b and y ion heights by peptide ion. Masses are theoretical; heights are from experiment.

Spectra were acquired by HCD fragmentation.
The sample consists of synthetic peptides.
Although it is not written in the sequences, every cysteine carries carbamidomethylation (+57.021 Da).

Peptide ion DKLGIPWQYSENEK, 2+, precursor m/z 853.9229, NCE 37
147.113(14) <y1+>
244.129(41) <b2+>
276.155(10) <y2+>
357.213(30) <b3+>
390.198(24) <y3+>
414.235(52) <b4+>
519.241(15) <y4+>
527.319(30) <b5+>
606.273(46) <y5+>
769.336(47) <y6+>
897.395(21) <y7+>
1083.474(13) <y8+>
1180.527(100) <y9+>
1293.611(5) <y10+>
1350.632(9) <y11+>

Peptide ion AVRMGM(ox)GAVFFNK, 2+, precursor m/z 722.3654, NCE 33
147.113(67) <y1+>
171.113(8) <b2+>
261.156(100) <y2+>
327.214(8) <b3+>
395.689(8) <b8++>
408.224(46) <y3+>
445.223(26) <b9++>
555.293(29) <y4+>
654.361(10) <y5+>
790.370(38) <b8+>
889.438(74) <b9+>
1036.507(53) <b10+>
1183.575(9) <b11+>
1297.618(6) <b12+>

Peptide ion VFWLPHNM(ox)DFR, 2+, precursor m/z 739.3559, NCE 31
175.119(13) <y1+>
247.144(30) <b2+>
322.187(53) <y2+>
418.179(12) <y6++>
433.223(44) <b3+>
466.706(48) <y7++>
523.248(7) <y8++>
546.307(5) <b4+>
698.293(6) <y5+>
835.352(6) <y6+>
932.404(100) <y7+>
1045.488(13) <y8+>

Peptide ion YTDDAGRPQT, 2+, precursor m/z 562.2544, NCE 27
120.066(1) <y1+>
265.118(32) <b2+>
345.177(5) <y3+>
380.145(1) <b3+>
430.199(3) <y8++>
480.723(24) <y9++>
495.172(4) <b4+>
501.278(1) <y4+>
502.725(2) <b9++>
558.299(13) <y5+>
566.209(1) <b5+>
629.337(23) <y6+>
744.363(8) <y7+>
779.332(4) <b7+>
859.390(100) <y8+>
960.438(19) <y9+>

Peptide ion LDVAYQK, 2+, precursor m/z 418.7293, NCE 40
147.113(100) <y1+>
229.118(40) <b2+>
255.140(21) <y4++>
275.171(43) <y2+>
438.235(47) <y3+>
509.272(54) <y4+>
608.340(19) <y5+>
723.367(28) <y6+>